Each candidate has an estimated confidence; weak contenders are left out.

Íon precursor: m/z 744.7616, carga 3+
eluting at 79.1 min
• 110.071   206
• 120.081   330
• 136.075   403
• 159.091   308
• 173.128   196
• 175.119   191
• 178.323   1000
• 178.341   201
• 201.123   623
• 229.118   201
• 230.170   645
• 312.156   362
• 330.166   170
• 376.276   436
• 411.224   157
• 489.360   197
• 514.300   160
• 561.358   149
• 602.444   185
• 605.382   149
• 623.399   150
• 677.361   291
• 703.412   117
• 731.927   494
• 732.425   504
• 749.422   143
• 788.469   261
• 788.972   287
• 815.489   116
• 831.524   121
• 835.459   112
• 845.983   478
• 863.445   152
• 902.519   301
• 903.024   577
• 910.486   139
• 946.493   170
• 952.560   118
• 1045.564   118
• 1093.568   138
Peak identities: 376.276 y1+ +K(+229.16) | 489.360 y2+ +L | 602.444 y3+ +L | 623.399 y8++ | 703.412 y9++ +C(+57.02) | 731.927 y10++ +G | 788.469 y11++ +L | 845.983 y12++ +D | 902.519 y13++ +L | 229.118 b2+ +DI | 330.166 b3+ +T | 312.156 b3-H2O+ | 411.224 b4-H2O+ | 201.123 a2+ | 230.170 intact tag | 732.425 y10++ 13C | 788.972 y11++ 13C | 903.024 y13++ 13C
Call: DITVLDLGC(+57.02)GK(+229.16)GGDLLK(+229.16)
Match confidence: high
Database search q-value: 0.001 | Species: Homo sapiens | Measured neutral mass: 2231.263 Da

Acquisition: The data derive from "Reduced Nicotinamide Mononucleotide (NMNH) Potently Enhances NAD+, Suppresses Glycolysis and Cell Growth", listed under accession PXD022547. The sample analysed here came from Homo sapiens. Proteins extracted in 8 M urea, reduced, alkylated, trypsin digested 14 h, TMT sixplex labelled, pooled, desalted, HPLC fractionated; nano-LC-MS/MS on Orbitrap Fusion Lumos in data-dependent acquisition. Experimental condition: material: cultured cells. The peptides come from proteins digested with trypsin. Instrument: Orbitrap Fusion Lumos; fragmentation: HCD.